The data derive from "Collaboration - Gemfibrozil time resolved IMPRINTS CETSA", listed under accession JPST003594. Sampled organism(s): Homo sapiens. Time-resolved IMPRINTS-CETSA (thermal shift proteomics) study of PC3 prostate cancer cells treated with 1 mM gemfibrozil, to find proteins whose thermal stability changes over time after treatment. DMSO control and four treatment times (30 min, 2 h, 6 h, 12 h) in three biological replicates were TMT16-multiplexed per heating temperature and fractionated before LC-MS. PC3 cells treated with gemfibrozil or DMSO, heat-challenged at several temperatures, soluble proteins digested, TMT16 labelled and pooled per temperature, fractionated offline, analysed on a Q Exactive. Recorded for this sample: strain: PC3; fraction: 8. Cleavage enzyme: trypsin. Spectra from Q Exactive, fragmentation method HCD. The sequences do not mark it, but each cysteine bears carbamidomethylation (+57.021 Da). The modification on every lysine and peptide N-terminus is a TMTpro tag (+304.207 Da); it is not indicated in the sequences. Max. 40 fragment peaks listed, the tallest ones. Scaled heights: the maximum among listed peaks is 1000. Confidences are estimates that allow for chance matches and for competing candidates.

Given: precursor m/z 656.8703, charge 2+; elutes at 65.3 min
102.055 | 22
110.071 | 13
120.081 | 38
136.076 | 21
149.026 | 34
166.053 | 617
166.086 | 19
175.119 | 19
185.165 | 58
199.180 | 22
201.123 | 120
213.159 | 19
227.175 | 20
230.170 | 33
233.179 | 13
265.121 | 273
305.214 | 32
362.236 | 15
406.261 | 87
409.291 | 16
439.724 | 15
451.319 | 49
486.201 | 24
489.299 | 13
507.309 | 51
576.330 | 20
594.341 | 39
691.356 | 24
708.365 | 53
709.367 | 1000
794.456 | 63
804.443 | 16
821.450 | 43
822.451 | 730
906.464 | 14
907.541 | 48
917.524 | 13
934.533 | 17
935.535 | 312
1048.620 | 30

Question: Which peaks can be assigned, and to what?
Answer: y1-CH4SO 102.055, y1 166.053, LV-CO internal 185.165, LL-CO internal 199.180, y2-CH4SO 201.123, LV internal 213.159, LL internal 227.175, y2 265.121, intact tag 305.214, b1 406.261, b2-H2O 489.299, b2 507.309, b3-H2O 576.330, b3 594.341, b4-H2O 691.356, b4 709.367, a5 794.456, b5-H2O 804.443, b5 822.451, a6 907.541, b6-H2O 917.524, b6 935.535, b7 1048.620

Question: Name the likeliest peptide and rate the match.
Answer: TTSDLLLVM[Oxidation]
Confidence: firm, 99%

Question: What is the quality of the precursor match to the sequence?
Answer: Using the theoretical m/z of 656.8713, one obtains an error of -1.5 ppm.

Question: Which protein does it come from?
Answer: UTP--glucose-1-phosphate uridylyltransferase (UGP2, Q16851), residues 397 to 405.

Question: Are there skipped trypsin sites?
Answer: Missed sites: 0.